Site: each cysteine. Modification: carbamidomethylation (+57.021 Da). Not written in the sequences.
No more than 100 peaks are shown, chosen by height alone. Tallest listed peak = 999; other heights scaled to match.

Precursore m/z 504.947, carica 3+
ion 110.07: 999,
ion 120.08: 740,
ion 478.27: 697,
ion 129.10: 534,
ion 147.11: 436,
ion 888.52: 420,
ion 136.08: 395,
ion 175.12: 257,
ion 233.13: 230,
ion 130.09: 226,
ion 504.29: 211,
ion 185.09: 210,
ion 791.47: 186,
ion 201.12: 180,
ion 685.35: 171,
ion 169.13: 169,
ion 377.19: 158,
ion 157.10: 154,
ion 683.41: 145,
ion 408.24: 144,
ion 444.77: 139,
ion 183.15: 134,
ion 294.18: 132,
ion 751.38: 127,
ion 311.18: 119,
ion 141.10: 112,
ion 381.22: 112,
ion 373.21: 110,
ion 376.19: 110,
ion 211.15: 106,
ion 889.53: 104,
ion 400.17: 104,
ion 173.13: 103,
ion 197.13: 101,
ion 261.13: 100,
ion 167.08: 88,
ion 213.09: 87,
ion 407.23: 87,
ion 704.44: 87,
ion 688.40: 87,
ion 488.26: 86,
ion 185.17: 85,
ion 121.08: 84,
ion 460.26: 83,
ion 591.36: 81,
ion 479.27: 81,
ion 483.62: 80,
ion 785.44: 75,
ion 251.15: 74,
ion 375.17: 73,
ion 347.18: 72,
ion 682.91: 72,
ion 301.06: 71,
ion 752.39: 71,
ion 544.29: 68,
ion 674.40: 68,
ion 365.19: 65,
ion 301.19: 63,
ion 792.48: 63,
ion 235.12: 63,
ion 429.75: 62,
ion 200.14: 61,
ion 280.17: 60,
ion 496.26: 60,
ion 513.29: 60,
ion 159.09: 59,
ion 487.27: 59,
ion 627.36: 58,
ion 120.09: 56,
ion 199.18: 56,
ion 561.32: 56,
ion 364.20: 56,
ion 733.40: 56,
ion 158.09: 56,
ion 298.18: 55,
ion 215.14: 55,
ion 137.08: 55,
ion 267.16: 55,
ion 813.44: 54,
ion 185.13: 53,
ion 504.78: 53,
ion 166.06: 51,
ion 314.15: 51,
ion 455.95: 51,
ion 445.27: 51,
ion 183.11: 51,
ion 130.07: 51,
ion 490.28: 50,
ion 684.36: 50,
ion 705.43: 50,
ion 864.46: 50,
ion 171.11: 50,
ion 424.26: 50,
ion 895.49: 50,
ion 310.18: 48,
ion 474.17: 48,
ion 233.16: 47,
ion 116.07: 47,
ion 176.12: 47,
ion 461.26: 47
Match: M(ox)LNIHPSLLPSFK, 0.99
PTMs: oxidation on M1 | Theoretical neutral mass: 1511.8170 Da | Intensity explained: 62% | Backbone bonds with an ion: 12 of 12 | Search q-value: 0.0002 | From protein: Trifunctional purine biosynthetic protein adenosine-3 (GART, P22102) | Protein positions: 911-923 | Protein's organism: Homo sapiens | Observed mass: 1511.819 Da
Annotated peaks:
110.07	H immonium
120.08	F immonium
121.08	F immonium 13C
129.10	y1-H2O
130.09	y1-NH3
147.11	y1
157.10	internal PS-CO
167.08	internal PS-H2O
173.13	internal SL-CO
183.11	internal SL-H2O
183.15	internal LP-CO
185.09	internal PS
197.13	b2-CH4SO
201.12	internal SL
211.15	internal LP
233.13	a2
235.12	internal HP
251.15	internal IH
261.13	b2
280.17	internal PSL-H2O
294.18	y2
298.18	internal PSL
311.18	b3-CH4SO
347.18	a3
365.19	internal NIH
375.17	b3
381.22	y3
424.26	b4-CH4SO
444.77	y8^2
445.27	y8^2 13C
460.26	y4-H2O
461.26	y4-H2O 13C
478.27	y4
479.27	y4 13C
483.62	prec-CH4SO^3
488.26	b4
513.29	y9^2
561.32	y10-NH3^2
591.36	y5
674.40	y12-H2O^2
683.41	y12^2
704.44	y6
791.47	y7
888.52	y8

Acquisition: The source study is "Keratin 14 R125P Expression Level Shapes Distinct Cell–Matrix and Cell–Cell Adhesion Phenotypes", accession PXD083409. Taxon: Homo sapiens. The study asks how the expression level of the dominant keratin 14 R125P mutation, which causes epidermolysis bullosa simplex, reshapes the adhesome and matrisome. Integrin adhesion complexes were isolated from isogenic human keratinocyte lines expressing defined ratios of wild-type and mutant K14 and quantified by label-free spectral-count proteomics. Digest: trypsin. For these measurements the instrument was Q Exactive HF.